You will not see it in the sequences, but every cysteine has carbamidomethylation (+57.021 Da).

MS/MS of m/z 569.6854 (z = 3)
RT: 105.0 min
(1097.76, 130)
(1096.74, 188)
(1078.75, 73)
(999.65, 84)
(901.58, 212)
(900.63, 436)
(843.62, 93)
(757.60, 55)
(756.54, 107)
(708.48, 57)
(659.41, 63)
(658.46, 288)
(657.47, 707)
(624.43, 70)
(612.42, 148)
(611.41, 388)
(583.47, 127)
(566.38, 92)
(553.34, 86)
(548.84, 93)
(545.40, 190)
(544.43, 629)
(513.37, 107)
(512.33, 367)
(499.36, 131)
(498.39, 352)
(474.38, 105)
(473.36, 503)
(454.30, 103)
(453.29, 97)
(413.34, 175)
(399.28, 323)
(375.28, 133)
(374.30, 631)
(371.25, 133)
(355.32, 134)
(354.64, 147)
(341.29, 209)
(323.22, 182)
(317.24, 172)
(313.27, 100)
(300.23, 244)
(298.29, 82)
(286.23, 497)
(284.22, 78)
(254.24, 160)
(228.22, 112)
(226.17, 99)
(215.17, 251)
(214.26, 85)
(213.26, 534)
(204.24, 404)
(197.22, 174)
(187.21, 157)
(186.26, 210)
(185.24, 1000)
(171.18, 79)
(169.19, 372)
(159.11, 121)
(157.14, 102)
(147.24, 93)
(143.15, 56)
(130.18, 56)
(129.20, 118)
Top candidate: LVVDALPVGSVLAVGLGK
Certainty: confident
Other contenders: -
Modifications: none; Molecular formula: C79H139N19O22; Precursor error: +0.1 ppm; Bond coverage: 14 of 17; From protein: Probable cytosol aminopeptidase (pepA, A0R069); Location: 86-103; Taxon: Mycolicibacterium smegmatis; Observed mass: 1706.034 Da; Stretches of unproven order: L1-V2, V3-A5
Peak annotations: 147.24 -> y1; 204.24 -> y2; 317.24 -> y3; 374.30 -> y4; 473.36 -> y5; 544.43 -> y6; 657.47 -> y7; 756.54 -> y8; 843.62 -> y9; 900.63 -> y10; 999.65 -> y11; 1096.74 -> y12; 548.84 -> y12++; 213.26 -> b2; 498.39 -> b5; 611.41 -> b6; 708.48 -> b7; 129.20 -> y1-H2O; 300.23 -> y3-NH3; 413.34 -> y9-H2O++; 1078.75 -> y12-H2O; 185.24 -> a2; 284.22 -> a3; 399.28 -> a4; 583.47 -> a6; 375.28 -> y4 M+1; 474.38 -> y5 M+1; 499.36 -> b5 M+1; 545.40 -> y6 M+1; 612.42 -> b6 M+1; 658.46 -> y7 M+1; 757.60 -> y8 M+1; 901.58 -> y10 M+1; 1097.76 -> y12 M+1

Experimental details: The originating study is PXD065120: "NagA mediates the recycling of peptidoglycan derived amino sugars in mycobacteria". Species: Mycolicibacterium smegmatis. Recorded for this sample: material: whole cells; medium: Middlebrook 7H9; time: mid-exponential phase (OD600 0.8); genotype: wild type. Enzyme: trypsin. Tandem mass spectra were obtained on Orbitrap Fusion. Fragment m/z values are accurate only to about 0.5.